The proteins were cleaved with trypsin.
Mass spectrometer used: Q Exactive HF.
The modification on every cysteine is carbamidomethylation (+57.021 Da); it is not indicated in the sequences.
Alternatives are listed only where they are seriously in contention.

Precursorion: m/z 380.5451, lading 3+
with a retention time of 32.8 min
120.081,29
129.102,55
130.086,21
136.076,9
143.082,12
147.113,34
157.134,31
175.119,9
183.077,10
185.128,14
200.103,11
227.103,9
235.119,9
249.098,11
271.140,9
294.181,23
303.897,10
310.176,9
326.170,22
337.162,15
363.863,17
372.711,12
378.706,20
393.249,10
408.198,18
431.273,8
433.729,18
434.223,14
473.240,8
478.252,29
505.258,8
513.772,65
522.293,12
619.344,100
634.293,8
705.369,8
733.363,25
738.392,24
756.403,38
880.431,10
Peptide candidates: {"IAAQHPEVFK": "99%"}
Modified residues: none; Formula: C53H82N14O14; Error: -0.0 ppm; Bonds covered: 8 of 9; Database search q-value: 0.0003; Measured neutral mass: 1138.613 Da; Residues whose order the peaks leave open: A3-Q4
Ion assignments: 147.113 -> y1, 294.181 -> y2, 393.249 -> y3, 522.293 -> y4, 619.344 -> y5, 310.176 -> y5²⁺, 756.403 -> y6, 378.706 -> y6²⁺, 478.252 -> y8²⁺, 513.772 -> y9²⁺, 185.128 -> b2, 129.102 -> y1-H2O, 130.086 -> y1-NH3, 738.392 -> y6-H2O, 433.729 -> y7-H2O²⁺, 434.223 -> y7-NH3²⁺, 157.134 -> a2, 143.082 -> int(AA), 200.103 -> int(AQ), 227.103 -> int(PE), 235.119 -> int(HP), 271.140 -> int(AAQ), 326.170 -> int(PEV), 337.162 -> int(AQH), 408.198 -> int(AAQH), 473.240 -> int(PEVF), 120.081 -> immonium F